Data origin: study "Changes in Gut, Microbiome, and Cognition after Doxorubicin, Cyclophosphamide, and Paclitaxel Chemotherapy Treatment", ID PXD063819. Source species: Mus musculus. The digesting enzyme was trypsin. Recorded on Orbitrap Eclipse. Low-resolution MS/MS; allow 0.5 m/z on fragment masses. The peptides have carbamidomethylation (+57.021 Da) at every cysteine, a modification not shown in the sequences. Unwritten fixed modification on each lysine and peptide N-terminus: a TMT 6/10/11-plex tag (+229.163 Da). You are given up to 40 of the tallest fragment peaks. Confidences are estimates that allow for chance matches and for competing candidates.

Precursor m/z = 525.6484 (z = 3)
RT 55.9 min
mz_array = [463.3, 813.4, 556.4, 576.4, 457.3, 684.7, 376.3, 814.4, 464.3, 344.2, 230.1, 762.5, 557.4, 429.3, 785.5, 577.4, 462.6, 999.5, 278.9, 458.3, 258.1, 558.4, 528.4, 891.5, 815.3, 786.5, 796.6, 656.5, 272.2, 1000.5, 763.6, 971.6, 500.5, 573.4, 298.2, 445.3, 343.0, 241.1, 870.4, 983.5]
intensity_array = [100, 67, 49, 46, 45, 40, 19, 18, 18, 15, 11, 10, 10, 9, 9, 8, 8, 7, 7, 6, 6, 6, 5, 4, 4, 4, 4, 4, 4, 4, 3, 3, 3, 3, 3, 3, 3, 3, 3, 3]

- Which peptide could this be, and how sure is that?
  1) NLVQEWLSK [firm]

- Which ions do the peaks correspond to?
  343.0: b(4)^2
344.2: b(1)
376.3: y(1)
429.3: a(2)
445.3: y(2)-H2O
457.3: b(2)
458.3: b(2) 13C
463.3: y(2)
464.3: y(2) 13C
500.5: b(6)^2
528.4: a(3)
556.4: b(3)
557.4: b(3) 13C
576.4: y(3)
577.4: y(3) 13C
762.5: y(4)
763.6: y(4) 13C
785.5: a(5)
813.4: b(5)
814.4: b(5) 13C
891.5: y(5)
999.5: b(6)
1000.5: b(6) 13C

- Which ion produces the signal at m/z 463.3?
  You are looking at y(2) at m/z 463.3, which corresponds to the last 2 residues (SK), charge 1+.